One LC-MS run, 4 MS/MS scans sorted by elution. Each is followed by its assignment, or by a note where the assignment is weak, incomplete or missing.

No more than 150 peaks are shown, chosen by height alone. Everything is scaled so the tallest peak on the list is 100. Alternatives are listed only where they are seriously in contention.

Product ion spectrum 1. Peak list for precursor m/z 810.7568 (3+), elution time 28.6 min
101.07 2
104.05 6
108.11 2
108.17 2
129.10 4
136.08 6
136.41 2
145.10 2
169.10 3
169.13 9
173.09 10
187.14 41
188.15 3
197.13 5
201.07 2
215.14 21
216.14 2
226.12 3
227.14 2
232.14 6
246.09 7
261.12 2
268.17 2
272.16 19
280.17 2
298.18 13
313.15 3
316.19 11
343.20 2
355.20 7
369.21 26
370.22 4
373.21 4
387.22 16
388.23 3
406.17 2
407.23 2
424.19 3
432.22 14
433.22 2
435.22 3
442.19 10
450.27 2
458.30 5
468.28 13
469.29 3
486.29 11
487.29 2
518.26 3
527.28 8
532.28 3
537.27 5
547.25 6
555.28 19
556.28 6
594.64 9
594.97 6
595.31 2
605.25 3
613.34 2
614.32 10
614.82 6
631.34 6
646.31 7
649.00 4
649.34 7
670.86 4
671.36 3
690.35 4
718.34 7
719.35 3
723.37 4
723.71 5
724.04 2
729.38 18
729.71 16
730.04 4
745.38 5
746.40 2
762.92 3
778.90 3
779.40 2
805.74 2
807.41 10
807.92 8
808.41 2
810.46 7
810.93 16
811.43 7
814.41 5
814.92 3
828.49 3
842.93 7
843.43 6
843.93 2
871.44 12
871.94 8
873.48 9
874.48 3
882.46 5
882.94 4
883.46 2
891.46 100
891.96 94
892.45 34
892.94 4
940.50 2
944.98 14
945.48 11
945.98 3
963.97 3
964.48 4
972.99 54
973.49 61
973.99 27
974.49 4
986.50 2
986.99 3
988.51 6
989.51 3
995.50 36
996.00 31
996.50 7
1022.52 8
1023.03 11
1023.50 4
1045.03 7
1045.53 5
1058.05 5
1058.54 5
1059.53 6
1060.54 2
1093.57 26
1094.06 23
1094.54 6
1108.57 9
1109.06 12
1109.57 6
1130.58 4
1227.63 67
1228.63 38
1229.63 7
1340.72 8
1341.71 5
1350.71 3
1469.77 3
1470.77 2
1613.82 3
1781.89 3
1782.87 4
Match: TITAVYPAGSELPAADKVVDAEGR
Confidence in the match: secure, 99%
Protein match: N-acetylglucosamine-6-phosphate deacetylase (Amuc_0948, B2UQP5); Protein positions: 28-51
Peak identities: Imm-Y (136.08), TA-28 internal (145.10), PA internal (169.10), TA internal (173.09), a2 (187.14), a2 iso1 (188.15), b2-18 (197.13), b2 (215.14), b2 iso1 (216.14), PAG internal (226.12), y2 (232.14), YP internal (261.12), TAV internal (272.16), b3-18 (298.18), PAGS internal (313.15), b3 (316.19), DKV internal (343.20), b4-18 (369.21), b4-18 iso1 (370.22), b4 (387.22), b4 iso1 (388.23), y4 (432.22), y4 iso1 (433.22), TAVY internal (435.22), PAGSE internal (442.19), a5 (458.30), b5-18 (468.28), b5-18 iso1 (469.29), b5 (486.29), b5 iso1 (487.29), y5 (547.25), PAGSEL internal (555.28), PAGSEL internal iso1 (556.28), y12^2 (614.32), y12^2 iso1 (614.82), b6-18 (631.34), y6 (646.31), y13^2 (670.86), y13^2 iso1 (671.36), y7 (745.38), b7 (746.40), y15^2 (778.90), y15^2 iso1 (779.40), y16^2 (807.41), y16^2 iso1 (807.92), y17^2 (842.93), y17^2 iso1 (843.43), y17^2 iso2 (843.93), y8 (873.48), y8 iso1 (874.48), y18-18^2 (882.46), y18-17^2 (882.94), y18^2 (891.46), y18^2 iso1 (891.96), y18^2 iso2 (892.45), y19-18^2 (963.97), y19-17^2 (964.48), y19^2 (972.99), y19^2 iso1 (973.49), y19^2 iso2 (973.99), y19^2 iso3 (974.49), y9 (988.51), y9 iso1 (989.51), y20^2 (1022.52), y20^2 iso1 (1023.03), y21^2 (1058.05), y10 (1059.53), y10 iso1 (1060.54), y22^2 (1108.57), y11 (1130.58), y12 (1227.63), y12 iso1 (1228.63), y12 iso2 (1229.63), y13 (1340.72), y14 (1469.77), y14 iso1 (1470.77), y16 (1613.82), y18 (1781.89)

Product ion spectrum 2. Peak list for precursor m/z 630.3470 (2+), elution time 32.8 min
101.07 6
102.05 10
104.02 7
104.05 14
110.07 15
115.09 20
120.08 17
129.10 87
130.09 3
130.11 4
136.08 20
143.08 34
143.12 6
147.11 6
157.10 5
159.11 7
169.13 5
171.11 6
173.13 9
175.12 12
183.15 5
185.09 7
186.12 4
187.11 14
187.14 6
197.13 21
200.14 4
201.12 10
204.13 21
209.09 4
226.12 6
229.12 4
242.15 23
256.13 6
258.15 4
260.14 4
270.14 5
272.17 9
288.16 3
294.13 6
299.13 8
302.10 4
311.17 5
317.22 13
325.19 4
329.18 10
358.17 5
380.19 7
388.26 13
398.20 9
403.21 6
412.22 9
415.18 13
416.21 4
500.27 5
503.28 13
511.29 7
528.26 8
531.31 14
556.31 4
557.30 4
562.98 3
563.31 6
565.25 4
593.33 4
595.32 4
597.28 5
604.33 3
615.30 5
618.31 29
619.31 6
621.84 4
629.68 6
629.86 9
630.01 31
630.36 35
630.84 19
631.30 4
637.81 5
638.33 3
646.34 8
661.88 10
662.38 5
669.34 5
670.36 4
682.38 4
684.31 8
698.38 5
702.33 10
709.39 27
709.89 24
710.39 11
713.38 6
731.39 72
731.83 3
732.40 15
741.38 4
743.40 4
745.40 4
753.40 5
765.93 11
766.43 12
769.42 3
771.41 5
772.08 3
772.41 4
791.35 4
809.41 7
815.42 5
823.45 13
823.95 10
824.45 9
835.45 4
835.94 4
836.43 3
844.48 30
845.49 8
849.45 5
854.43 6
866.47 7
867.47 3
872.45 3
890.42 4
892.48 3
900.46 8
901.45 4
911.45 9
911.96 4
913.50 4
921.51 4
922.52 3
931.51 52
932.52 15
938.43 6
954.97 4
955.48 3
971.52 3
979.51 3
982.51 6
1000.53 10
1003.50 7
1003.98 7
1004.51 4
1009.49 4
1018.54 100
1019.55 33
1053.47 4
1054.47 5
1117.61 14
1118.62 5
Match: AAVSSILDDAIGK
Confidence in the match: secure, 99%
Protein match: Anion transporter (Amuc_0859, B2UQF7); Protein positions: 89-101
Peak identities: a2 (115.09), y1-18 (129.10), y1-17 (130.09), y1-18 iso1 (130.11), b2 (143.08), AV-28 internal (143.12), y1 (147.11), AV internal (171.11), SI-28 internal (173.13), y2-18 (186.12), y2-17 (187.11), SI internal (201.12), y2 (204.13), LD internal (229.12), b3 (242.15), AVS internal (258.15), SSI-18 internal (270.14), SSI internal (288.16), DDA internal (302.10), b4-18 (311.17), y3 (317.22), b4 (329.18), y4 (388.26), b5-18 (398.20), LDDA internal (415.18), b5 (416.21), y5 (503.28), b6-18 (511.29), y6 (618.31), y7-18 (713.38), y7 (731.39), y7 iso1 (732.40), y8 (844.48), y8 iso1 (845.49), b9-18 (854.43), y9-18 (913.50), y9 (931.51), y9 iso1 (932.52), y10-18 (1000.53), y10 (1018.54), y10 iso1 (1019.55), y11 (1117.61), y11 iso1 (1118.62)

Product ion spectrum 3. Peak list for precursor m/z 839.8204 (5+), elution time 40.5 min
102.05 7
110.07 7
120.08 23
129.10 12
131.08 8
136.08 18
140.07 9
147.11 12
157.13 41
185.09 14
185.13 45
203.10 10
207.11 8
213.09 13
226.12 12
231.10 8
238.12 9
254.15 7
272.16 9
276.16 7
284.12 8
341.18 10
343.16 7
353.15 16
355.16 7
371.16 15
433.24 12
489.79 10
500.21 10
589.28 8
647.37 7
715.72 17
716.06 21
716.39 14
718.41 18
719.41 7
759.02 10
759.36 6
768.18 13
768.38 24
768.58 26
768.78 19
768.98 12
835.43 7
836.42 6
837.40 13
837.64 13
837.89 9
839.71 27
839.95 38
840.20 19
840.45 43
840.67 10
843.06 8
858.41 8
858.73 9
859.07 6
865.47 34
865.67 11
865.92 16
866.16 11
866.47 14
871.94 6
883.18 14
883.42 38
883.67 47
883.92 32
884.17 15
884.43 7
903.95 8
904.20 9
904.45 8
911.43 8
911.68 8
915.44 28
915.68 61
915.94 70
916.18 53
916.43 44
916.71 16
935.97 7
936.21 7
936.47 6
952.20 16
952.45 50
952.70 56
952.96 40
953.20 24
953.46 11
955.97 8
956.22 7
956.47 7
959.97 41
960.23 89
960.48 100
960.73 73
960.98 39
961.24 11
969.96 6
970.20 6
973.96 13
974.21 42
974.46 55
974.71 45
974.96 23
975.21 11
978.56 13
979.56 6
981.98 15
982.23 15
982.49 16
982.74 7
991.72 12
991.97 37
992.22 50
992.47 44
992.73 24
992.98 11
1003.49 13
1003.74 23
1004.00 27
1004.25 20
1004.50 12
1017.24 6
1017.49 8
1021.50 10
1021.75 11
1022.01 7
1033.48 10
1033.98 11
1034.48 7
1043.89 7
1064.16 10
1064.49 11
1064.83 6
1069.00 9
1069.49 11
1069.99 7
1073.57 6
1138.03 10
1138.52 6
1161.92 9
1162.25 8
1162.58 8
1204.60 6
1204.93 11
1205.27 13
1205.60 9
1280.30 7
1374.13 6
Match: IASSPQESMLSRPDFSMADARFQYPAYGLLFADKASVK
Confidence in the match: uncertain, 60%
Peak identities: Imm-E (102.05), Imm-F (120.08), y1-18 (129.10), Imm-Y (136.08), y1 (147.11), a2 (157.13), b2 (185.13), b3-18 (254.15), b3 (272.16), b4-18 (341.18), y8^2 (433.24), y9^2 (489.79), y6 (647.37), y19^3 (715.72), y19^3 iso1 (716.06), y19^3 iso2 (716.39), y7 (718.41), y7 iso1 (719.41), parent-17^5 (836.42), b16-18^2 (858.41), y8 (865.47), y9 (978.56), y9 iso1 (979.56), y32^3 (1204.60), y32^3 iso1 (1204.93), y32^3 iso2 (1205.27), y32^3 iso3 (1205.60)

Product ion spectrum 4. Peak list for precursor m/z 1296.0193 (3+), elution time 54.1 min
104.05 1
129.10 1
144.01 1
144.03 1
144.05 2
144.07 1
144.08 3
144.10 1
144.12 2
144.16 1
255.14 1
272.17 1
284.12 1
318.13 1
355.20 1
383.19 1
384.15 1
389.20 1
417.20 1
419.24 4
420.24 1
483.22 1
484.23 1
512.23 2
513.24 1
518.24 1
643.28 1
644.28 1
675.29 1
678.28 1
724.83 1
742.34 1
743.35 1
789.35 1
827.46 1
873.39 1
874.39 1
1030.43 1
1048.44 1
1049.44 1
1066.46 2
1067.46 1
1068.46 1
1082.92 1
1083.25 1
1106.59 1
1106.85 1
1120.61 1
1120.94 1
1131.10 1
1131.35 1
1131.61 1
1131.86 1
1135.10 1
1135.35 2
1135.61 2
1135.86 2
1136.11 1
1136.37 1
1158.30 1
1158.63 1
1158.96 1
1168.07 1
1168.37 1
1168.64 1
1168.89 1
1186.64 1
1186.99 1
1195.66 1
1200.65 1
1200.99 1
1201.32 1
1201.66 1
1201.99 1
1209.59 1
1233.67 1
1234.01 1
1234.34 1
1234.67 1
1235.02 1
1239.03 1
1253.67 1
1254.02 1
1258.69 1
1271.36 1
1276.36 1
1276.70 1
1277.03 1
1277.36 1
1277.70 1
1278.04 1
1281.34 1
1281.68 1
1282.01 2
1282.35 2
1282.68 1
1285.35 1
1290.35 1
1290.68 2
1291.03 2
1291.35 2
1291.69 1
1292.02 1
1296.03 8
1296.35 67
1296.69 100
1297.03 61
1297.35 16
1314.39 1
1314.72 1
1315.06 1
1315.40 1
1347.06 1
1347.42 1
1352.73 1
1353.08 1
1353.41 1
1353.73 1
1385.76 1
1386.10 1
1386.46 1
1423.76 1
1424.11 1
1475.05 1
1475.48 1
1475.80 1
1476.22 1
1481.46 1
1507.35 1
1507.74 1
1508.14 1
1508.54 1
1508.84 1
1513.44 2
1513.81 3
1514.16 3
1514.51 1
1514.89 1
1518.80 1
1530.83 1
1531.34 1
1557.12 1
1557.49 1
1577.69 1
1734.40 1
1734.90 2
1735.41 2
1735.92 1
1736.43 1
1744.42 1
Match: LGAAAPTGLFWGTRTLLQMLRQTPGSVPCGTAVDFPR
Confidence in the match: uncertain, 60%
Peak identities: Imm-M (104.05), y2-17 (255.14), y2 (272.17), y3 (419.24), y3 iso1 (420.24), b23-18^2 (1233.67), parent-17^3 (1290.35), parent-17^3 iso1 (1290.68), parent-17^3 iso2 (1291.03), parent-17^3 iso3 (1291.35), b34^2 (1734.40), b34^2 iso1 (1734.90), b34^2 iso2 (1735.41), b34^2 iso3 (1735.92)

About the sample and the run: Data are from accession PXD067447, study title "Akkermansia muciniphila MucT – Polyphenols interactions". The biological material was derived from Akkermansia muciniphila ATCC BAA-835. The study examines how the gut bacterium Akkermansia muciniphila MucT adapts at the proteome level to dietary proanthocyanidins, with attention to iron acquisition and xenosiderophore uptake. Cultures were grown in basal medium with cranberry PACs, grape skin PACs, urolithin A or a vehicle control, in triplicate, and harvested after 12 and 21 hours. Conditions of this sample: strain: MucT (ATCC BAA-835); material: cells; medium: basal medium; treatment: vehicle control; time: 21 h. enzyme=trypsin. MS2 spectra: HCD, acquired on Orbitrap Exploris 480.